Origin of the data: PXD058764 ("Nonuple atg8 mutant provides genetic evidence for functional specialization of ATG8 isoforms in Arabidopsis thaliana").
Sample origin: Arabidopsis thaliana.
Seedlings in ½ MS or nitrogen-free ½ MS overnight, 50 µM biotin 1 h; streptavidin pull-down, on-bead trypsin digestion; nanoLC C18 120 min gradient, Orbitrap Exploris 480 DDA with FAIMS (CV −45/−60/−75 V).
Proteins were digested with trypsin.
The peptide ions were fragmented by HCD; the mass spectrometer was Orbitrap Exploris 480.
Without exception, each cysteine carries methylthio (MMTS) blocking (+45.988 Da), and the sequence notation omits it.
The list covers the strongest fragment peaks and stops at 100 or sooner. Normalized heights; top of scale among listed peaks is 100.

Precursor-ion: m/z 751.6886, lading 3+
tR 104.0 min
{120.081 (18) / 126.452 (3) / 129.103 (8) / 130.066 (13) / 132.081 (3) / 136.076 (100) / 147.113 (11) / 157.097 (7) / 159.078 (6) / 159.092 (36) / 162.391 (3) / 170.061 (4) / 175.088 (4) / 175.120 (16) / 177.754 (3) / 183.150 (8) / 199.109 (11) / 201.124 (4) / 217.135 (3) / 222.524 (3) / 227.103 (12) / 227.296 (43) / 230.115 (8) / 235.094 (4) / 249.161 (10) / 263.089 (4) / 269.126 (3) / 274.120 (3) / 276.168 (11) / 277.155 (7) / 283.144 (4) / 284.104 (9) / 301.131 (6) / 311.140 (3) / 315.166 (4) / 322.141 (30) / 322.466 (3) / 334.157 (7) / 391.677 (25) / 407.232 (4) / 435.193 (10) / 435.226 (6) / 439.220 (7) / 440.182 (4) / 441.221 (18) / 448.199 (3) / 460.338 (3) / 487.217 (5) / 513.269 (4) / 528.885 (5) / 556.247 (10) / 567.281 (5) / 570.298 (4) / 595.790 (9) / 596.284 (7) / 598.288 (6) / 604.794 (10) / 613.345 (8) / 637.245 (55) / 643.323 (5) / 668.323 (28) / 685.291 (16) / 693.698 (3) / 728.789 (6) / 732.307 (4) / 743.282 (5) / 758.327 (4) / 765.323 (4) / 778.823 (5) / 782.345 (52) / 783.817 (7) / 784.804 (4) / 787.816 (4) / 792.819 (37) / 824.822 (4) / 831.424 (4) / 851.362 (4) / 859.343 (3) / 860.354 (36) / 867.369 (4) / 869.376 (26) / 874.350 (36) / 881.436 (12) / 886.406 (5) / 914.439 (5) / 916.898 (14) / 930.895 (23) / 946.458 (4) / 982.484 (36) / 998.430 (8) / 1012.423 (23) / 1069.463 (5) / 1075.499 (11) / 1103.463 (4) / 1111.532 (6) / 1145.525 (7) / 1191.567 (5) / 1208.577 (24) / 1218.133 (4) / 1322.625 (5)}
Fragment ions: 147.113 (y1); 439.220 (y3); 567.281 (y4); 668.323 (y5); 881.436 (y7); 441.221 (y7 2+); 982.484 (y8); 1111.532 (y9); 1208.577 (y10); 604.794 (y10 2+); 1322.625 (y11); 159.078 (b2); 322.141 (b3); 435.226 (b4); 598.288 (b5); 129.103 (y1-H2O); 130.066 (y2-NH3 2+); 1191.567 (y10-NH3); 595.790 (y10-H2O 2+); 596.284 (y10-NH3 2+); 407.232 (a4); 570.298 (a5); 315.166 (TNV internal); 448.199 (FWN internal); 120.081 (F immonium); 136.076 (Y immonium); 159.092 (W immonium)
Sequence: TGYLYFWNPETNVTQYEK [very high]
Theoretical neutral mass: 2252.0426 Da
Precursor mass error: +0.6 ppm
Matched intensity: 37%
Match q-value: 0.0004
Neutral mass: 2252.044 Da